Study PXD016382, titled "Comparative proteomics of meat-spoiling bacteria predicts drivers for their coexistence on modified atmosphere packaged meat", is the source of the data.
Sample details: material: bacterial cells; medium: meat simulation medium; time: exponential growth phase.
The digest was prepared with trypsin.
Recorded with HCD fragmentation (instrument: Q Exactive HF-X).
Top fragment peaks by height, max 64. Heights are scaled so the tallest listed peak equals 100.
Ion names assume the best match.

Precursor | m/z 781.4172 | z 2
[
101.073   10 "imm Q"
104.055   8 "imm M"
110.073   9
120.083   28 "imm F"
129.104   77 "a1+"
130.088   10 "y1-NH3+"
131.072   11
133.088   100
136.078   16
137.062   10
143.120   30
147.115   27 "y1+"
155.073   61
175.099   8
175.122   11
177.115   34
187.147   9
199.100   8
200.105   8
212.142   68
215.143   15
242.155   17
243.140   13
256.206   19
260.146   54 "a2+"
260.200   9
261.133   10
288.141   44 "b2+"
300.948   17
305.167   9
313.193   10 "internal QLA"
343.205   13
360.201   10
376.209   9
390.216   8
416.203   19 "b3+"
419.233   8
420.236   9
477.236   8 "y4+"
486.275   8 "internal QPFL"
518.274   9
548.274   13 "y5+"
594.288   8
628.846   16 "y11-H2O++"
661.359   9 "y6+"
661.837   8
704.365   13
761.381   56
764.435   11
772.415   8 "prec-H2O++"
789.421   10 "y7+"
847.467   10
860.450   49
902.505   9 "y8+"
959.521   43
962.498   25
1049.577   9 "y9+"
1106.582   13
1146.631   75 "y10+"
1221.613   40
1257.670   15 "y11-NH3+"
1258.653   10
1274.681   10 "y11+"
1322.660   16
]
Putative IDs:
- [Carbamidomethyl]-VMQPFLQLAQSDK	70%
Observed mass: 1560.820 Da